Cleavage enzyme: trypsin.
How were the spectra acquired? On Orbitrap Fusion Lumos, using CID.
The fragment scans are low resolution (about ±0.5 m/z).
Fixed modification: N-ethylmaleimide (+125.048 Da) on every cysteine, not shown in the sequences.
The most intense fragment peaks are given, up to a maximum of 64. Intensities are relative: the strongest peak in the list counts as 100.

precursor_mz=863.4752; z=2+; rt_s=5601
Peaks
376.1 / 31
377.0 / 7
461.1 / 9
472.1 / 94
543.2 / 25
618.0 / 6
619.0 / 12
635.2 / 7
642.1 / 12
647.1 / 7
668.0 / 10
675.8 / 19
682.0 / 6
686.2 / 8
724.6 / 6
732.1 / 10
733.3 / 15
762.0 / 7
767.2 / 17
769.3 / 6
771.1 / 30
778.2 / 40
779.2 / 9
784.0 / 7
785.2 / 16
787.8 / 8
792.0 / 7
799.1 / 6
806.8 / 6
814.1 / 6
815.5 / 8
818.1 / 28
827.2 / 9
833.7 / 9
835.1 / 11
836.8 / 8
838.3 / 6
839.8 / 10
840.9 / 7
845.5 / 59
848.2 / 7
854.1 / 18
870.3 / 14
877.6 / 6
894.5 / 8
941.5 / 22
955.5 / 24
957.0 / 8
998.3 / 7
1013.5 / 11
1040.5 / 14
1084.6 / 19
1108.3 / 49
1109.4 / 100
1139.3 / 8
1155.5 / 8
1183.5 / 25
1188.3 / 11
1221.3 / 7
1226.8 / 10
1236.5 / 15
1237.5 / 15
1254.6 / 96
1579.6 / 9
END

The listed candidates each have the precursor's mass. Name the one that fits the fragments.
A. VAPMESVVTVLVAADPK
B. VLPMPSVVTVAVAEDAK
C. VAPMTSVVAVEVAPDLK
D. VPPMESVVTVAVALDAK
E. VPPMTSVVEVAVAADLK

C
Matches (b and y ions) = 4 for A, 4 for B, 18 for C, 4 for D and 2 for E.

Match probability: 0.99
Peak assignments: {"472.1": "y4", "543.2": "y5", "642.1": "y6", "771.1": "y7", "870.3": "y8", "941.5": "y9", "1040.5": "y10", "1226.8": "y12", "778.2": "y15++", "814.1": "y16++", "686.2": "b7", "785.2": "b8", "955.5": "b10", "1084.6": "b11", "1183.5": "b12", "1254.6": "b13", "1579.6": "b16", "769.3": "y15-H2O++", "767.2": "b8-H2O", "838.3": "b9-H2O", "1236.5": "b13-H2O", "1155.5": "a12"}